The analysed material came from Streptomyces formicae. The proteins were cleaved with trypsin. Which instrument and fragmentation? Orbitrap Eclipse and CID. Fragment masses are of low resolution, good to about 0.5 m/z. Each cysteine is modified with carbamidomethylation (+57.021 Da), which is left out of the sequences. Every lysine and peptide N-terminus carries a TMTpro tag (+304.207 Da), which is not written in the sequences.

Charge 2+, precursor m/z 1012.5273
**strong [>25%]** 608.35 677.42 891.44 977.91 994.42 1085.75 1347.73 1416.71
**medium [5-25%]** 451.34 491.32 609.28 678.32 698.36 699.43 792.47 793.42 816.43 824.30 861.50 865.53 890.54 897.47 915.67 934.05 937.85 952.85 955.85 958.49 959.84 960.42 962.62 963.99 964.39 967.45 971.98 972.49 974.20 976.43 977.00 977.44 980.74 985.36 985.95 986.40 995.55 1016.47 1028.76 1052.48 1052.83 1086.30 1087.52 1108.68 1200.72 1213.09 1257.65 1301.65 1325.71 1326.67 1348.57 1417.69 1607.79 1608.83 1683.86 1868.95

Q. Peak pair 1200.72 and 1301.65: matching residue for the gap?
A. The observed gap, 100.93, agrees with the residue mass of threonine (T), 101.05.

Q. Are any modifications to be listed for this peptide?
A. Nope.

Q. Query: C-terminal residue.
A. H, that is, histidine.

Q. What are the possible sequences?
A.
* WADPLEALTDPAVGGAH [very strong]

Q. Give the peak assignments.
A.
y7 608.35
y9 824.30
y14 1347.73
b1 491.32
b3 677.42
b6 1016.47
b8 1200.72
b9 1301.65
b10 1416.71
b13 1683.86
b16 1868.95
y7 M+1 609.28
b3 M+1 678.32
y14 M+1 1348.57
b10 M+1 1417.69

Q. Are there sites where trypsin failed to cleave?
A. None present.